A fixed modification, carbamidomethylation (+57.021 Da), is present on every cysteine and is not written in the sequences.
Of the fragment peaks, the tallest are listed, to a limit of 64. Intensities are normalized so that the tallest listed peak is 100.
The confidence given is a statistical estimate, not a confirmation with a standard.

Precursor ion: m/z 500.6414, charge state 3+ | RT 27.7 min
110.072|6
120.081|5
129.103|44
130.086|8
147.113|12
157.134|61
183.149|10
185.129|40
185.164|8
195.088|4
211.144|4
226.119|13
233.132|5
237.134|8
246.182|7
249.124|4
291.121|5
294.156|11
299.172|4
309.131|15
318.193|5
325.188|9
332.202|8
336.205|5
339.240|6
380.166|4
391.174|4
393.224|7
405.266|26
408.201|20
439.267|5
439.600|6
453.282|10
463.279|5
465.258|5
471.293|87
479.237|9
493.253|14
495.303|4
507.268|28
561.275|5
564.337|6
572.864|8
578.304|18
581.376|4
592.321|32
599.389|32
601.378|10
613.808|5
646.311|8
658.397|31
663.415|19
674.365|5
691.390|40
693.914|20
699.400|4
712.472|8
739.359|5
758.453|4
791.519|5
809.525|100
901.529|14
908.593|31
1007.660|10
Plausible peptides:
- LANGHVVPIKPQVK (confident, 99%)
Calculated monoisotopic mass: 1498.8984 Da
Error: +2.7 ppm
Explained intensity: 84%
Protein match: Mitotic interactor and substrate of PLK1 (MISP, Q8IVT2)
Protein's organism: Homo sapiens
Neutral mass: 1498.902 Da
Order not fixed by the main ion series: P11-Q12
Identified fragments:
- immonium H, 110.072
- y1-H2O, 129.103
- y1-NH3, 130.086
- y1, 147.113
- a2, 157.134
- int(PI-CO), 183.149
- b2, 185.129
- int(GH), 195.088
- int(PI), 211.144
- int(PQ), 226.119
- int(HV), 237.134
- y2, 246.182
- int(GHV), 294.156
- b3, 299.172
- int(NGH), 309.131
- int(PQV), 325.188
- int(HVV), 336.205
- int(PIK), 339.240
- int(ANGH), 380.166
- int(GHVV), 393.224
- y7 2+, 405.266
- int(NGHV), 408.201
- y12 3+, 439.267
- y12 3+ isotope, 439.600
- y4-H2O, 453.282
- a5, 465.258
- y4, 471.293
- b5, 493.253
- y10 2+, 572.864
- b6, 592.321
- y5, 599.389
- y11 2+, 601.378
- y12 2+, 658.397
- int(PIKPQV), 663.415
- b7-NH3, 674.365
- b7, 691.390
- y13 2+, 693.914
- y6, 712.472
- y7, 809.525
- b9, 901.529
- y8, 908.593
- y9, 1007.660

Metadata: The sample under study is from Homo sapiens. Acquired with HCD fragmentation.